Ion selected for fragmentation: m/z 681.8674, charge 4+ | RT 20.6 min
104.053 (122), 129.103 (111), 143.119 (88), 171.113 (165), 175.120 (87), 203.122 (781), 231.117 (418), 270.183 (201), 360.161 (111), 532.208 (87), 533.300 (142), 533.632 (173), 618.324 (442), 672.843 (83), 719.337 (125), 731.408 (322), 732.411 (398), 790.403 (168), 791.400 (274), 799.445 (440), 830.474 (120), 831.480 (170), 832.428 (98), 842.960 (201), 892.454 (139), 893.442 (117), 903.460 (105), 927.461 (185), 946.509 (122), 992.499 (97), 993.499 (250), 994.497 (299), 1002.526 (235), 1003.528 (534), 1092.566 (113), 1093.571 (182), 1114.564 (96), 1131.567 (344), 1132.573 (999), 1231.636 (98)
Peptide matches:
* KAGEQLADGGLSPMVGRDEKGPTAVLK - 60%
Annotation:
- 104.053: immonium M
- 129.103: y1-H2O
- 533.300: y15+++
- 533.632: y15+++ M+1
- 799.445: y15++
- 842.960: y16++
- 927.461: b10
Likely co-fragmented peptide: MVEGDVISQEVR, 2+, precursor 681.34. Ions: y1 175.120, b2 231.117, b3 360.161, b5 532.208, y5 618.324, y6 731.408, y7 830.474, y9 1002.526, y10 1131.567

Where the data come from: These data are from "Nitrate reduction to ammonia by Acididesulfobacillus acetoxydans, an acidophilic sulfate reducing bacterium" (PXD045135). The sample was obtained from Acididesulfobacillus acetoxydans. Conditions of this sample: strain: DSM 29876; material: cells; medium: anoxic basal medium with glycerol and yeast extract; time: mid-exponential phase; treatment: sulfate as electron acceptor (20 mM sulfate). Proteins were subjected to digestion with trypsin. Mass spectrometer Orbitrap Exploris 480, fragmentation HCD.